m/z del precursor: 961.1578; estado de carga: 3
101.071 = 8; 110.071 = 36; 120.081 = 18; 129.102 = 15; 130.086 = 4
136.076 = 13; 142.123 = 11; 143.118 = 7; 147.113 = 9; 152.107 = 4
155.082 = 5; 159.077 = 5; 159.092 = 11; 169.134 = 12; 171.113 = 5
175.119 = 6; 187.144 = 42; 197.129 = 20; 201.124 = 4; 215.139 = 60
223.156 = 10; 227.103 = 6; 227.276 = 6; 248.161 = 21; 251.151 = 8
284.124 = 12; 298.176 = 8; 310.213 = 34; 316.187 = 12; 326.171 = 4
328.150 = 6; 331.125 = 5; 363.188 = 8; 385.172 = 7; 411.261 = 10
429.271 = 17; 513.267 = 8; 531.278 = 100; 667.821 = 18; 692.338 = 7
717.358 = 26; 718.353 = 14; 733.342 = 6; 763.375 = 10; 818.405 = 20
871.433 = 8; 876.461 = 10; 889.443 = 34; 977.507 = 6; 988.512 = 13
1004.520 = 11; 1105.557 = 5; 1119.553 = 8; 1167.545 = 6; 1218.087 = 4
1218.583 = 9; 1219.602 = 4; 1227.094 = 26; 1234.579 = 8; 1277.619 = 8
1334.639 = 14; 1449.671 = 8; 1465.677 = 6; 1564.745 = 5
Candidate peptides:
1. LTITPETINHALQSQDMVATWPADTK - 99%
Molecular formula: C126H201N33O42S
Calculated monoisotopic mass: 2880.4328 Da
Backbone bonds with an ion: 14 of 25
Measured neutral mass: 2880.452 Da
Stretches of unproven order: L1-T2, P5-Q13, S14-Q15, P22-A23
What each peak is: 101.071 (Q immonium), 110.071 (H immonium), 129.102 (y1-H2O), 130.086 (y1-NH3), 143.118 (internal VA-CO), 147.113 (y1), 159.092 (W immonium), 171.113 (internal VA), 187.144 (a2), 197.129 (b2-H2O), 215.139 (b2), 227.103 (internal PE), 248.161 (y2), 284.124 (internal PAD), 298.176 (internal TIT-H2O), 310.213 (b3-H2O), 316.187 (internal TIT), 328.150 (internal TPE), 331.125 (internal SQD), 363.188 (y3), 385.172 (internal PADT), 411.261 (b4-H2O), 429.271 (b4), 513.267 (y5-H2O), 531.278 (y5), 692.338 (internal PETINH), 717.358 (y6), 818.405 (y7), 871.433 (y8-H2O), 889.443 (y8), 988.512 (y9), 1119.553 (y10), 1218.087 (y22-H2O^2+), 1218.583 (y22-NH3^2+), 1227.094 (y22^2+), 1234.579 (y11), 1277.619 (y23^2+), 1449.671 (y13)

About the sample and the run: Proteolysis was carried out with trypsin. Which fragmentation method? HCD.